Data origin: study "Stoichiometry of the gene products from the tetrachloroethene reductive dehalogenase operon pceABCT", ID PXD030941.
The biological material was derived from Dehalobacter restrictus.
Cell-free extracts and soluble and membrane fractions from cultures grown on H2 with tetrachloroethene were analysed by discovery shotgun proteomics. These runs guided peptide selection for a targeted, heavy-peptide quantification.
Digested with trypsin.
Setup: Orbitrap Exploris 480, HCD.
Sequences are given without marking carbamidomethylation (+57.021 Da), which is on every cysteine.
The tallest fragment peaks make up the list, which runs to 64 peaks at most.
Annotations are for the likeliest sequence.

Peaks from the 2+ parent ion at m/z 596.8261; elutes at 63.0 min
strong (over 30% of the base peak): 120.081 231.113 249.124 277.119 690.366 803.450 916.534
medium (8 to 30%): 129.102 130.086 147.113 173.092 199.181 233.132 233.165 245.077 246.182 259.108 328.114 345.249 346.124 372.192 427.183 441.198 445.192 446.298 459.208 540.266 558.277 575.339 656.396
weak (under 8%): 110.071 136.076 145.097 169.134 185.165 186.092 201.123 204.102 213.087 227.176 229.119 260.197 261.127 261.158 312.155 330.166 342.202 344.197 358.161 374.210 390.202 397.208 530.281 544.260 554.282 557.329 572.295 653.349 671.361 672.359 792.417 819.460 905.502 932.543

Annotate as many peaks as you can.
147.11 is y_1+ +K, 246.18 is y_2+ +V, 345.25 is y_3+ +V, 446.30 is y_4+ +T, 575.34 is y_5+ +E, 690.37 is y_6+ +D, 803.45 is y_7+ +L, 916.53 is y_8+ +L, 277.12 is b_2+ +EF, 390.20 is b_3+ +L, 129.10 is y_1-H2O+, 130.09 is y_1-NH3+, 557.33 is y_5-H2O+, 672.36 is y_6-H2O+, 259.11 is b_2-H2O+, 372.19 is b_3-H2O+, 249.12 is a_2+, 199.18 is LL-CO internal, 201.12 is TV internal, 227.18 is LL internal, 229.12 is LD internal, 233.17 is FL-CO internal, 245.08 is DE internal, 261.16 is FL internal, 312.16 is ETV-H2O internal, 328.11 is DET-H2O internal, 330.17 is ETV internal, 342.20 is LLD internal, 346.12 is DET internal, 358.16 is LDE internal, 445.19 is DETV internal, 459.21 is LDET internal, 120.08 is imm F

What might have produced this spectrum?
EFLLDETVVK
Estimated probability: 0.99
Also possible: none found

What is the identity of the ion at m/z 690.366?
The peak at m/z 690.366 comes from y_6+, that is, the last 6 residues (DETVVK), charge 1+.

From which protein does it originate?
Large ribosomal subunit protein bL17 (rplQ, A0A857DG31), residues 64 to 73.